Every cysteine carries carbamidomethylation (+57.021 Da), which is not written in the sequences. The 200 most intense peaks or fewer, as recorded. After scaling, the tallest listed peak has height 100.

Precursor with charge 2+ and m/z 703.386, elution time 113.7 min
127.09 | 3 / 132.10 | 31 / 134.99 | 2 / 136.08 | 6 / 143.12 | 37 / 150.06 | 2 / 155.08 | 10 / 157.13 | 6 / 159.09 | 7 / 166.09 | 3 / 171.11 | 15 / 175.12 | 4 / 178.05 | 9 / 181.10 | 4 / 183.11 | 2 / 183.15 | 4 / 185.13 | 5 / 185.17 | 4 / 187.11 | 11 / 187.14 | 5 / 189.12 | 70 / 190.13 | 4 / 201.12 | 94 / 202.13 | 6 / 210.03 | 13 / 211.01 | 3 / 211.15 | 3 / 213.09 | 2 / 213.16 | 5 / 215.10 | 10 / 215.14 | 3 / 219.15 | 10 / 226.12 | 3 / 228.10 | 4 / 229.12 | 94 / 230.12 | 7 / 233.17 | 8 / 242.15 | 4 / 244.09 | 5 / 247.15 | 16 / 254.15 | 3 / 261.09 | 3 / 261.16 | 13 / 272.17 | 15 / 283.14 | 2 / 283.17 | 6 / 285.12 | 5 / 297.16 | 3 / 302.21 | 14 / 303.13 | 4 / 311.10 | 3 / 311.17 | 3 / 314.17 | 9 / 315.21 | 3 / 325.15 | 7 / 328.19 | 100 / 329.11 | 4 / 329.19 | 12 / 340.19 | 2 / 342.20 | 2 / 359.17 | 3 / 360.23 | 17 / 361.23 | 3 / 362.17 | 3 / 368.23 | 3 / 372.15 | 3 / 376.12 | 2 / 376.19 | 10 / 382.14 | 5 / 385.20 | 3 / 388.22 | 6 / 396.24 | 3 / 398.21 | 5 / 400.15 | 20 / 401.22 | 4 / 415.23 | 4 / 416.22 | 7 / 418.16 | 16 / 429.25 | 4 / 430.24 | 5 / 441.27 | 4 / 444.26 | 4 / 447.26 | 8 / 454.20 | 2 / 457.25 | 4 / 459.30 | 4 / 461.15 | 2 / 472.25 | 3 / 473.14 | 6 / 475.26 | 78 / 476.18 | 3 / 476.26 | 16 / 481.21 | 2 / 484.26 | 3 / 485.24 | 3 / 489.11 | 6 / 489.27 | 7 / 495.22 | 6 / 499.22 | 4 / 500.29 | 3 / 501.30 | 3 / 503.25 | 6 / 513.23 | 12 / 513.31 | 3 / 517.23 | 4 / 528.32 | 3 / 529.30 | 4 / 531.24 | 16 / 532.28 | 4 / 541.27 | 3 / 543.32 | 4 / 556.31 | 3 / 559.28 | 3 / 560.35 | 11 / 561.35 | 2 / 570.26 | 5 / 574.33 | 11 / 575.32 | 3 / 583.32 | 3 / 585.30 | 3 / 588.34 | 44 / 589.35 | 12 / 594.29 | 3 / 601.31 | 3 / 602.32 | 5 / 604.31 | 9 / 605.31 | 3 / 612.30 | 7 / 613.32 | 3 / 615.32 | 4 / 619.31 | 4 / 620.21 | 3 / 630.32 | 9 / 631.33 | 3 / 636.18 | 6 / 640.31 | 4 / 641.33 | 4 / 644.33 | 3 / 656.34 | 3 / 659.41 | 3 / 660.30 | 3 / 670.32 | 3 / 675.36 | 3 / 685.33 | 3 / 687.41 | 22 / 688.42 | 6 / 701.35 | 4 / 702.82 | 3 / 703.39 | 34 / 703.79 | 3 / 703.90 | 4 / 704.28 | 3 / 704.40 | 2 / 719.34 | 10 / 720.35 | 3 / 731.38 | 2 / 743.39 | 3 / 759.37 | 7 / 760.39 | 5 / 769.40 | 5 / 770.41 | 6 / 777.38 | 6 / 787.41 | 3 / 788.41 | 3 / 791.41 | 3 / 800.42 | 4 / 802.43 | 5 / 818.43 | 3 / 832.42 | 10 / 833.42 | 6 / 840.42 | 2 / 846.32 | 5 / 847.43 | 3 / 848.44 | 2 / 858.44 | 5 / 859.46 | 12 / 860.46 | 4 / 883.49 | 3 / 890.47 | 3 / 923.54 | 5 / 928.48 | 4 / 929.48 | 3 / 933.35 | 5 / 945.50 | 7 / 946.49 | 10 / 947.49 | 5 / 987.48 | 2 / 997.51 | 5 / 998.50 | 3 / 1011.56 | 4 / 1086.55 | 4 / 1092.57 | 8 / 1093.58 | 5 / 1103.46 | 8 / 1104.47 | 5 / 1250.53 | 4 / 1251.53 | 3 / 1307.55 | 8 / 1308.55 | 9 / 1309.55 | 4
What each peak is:
y1 132.10
y2 189.12
y3 302.21
y9 818.43
b2 229.12
b3 328.19
b4 475.26
b5 588.34
b6 687.41
b7 802.43
b8 859.46
b9 946.49
y2-H2O 171.11
y6-H2O 529.30
y8-H2O 701.35
y9-H2O 800.42
b4-H2O 457.25
b9-H2O 928.48
b11-H2O 1086.55
a2 201.12
a4 447.26
a5 560.35
precursor++ 703.39
internal AL-CO 157.13
internal AL 185.13
internal IV-CO 185.17
internal VD-CO 187.11
internal IV 213.16
internal VD 215.10
internal VF-CO 219.15
internal FL-CO 233.17
internal ALG 242.15
internal VF 247.15
internal FL 261.16
internal GSSA 303.13
internal IVF 360.23
internal VFLV 459.30
y2 M+1 190.13
a2 M+1 202.13
b2 M+1 230.12
b3 M+1 329.19
internal IVF M+1 361.23
b4 M+1 476.26
a5 M+1 561.35
b5 M+1 589.35
b6 M+1 688.42
b8 M+1 860.46
b9-H2O M+1 929.48
b9 M+1 947.49
Proposed sequence: DIVFLVDGSSALGL
Assignment confidence: 0.99
Other contenders: none
Mods: none
Molecular formula: C64H104N14O21
Matched intensity: 54%
Backbone bonds with an ion: 11 of 13
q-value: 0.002
Species: Homo sapiens
Observed mass: 1404.757 Da
Peptide ends: one end was not made by the enzyme
Residues the ladder does not order: D1-I2, S10-A11

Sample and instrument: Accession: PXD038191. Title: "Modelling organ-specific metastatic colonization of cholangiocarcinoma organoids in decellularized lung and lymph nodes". Organism: Homo sapiens. Sample conditions: material: decellularized lung tissue. The proteins had been digested by trypsin. The peptide ions were fragmented by HCD; the mass spectrometer was Orbitrap Fusion Lumos.